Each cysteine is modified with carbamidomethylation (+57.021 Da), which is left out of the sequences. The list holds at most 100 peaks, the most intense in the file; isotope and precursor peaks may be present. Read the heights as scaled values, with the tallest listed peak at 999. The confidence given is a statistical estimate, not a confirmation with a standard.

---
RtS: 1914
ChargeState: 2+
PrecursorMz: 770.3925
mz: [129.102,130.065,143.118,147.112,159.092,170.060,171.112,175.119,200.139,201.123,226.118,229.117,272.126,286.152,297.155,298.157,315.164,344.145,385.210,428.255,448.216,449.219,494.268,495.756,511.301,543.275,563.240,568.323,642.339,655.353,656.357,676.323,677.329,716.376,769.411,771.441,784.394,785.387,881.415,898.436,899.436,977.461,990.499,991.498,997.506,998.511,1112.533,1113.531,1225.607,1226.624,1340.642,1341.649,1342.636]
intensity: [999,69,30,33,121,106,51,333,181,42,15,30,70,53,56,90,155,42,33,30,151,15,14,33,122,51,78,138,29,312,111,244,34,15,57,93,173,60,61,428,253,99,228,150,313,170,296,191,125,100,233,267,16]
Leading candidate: AKDLDVNESGPPAAR
Posterior probability: 99%
Not ruled out: -
Modified residues: none
Formula: C64H106N20O24
Theoretical neutral mass: 1538.7689 Da
Error: +1.0 ppm
Matched intensity: 58%
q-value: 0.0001
Neutral mass: 1538.770 Da
Labelled peaks: 175.12 -> y1, 200.14 -> b2, 201.12 -> int DL-CO, 229.12 -> int DL, 297.16 -> b3-H2O, 315.16 -> b3, 344.15 -> int DLD, 428.26 -> b4, 494.27 -> y5-NH3, 511.30 -> y5, 543.28 -> b5, 568.32 -> y6, 642.34 -> b6, 655.35 -> y7, 656.36 -> y7 iso1, 784.39 -> y8, 881.42 -> y9-NH3, 898.44 -> y9, 899.44 -> y9 iso1, 997.51 -> y10, 998.51 -> y10 iso1, 1112.53 -> y11, 1113.53 -> y11 iso1, 1225.61 -> y12, 1340.64 -> y13, 1341.65 -> y13 iso1

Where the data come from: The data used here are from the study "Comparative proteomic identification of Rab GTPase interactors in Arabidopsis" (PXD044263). Derived from Arabidopsis thaliana. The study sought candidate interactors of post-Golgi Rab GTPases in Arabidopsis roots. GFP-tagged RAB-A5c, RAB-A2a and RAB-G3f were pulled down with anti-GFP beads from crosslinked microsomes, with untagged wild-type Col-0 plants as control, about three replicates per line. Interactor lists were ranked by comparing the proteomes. Sample details: strain: Col-0; material: roots; treatment: naphthyl acetic acid; dose: 5 µM; time: 3 days after treatment (17 days growth); medium: 0.3x Murashige and Skoog, 1% sucrose, liquid; extract: anti-GFP co-immunoprecipitation of crosslinked microsomes. The enzyme used for digestion was trypsin. The measurements were made on Q Exactive.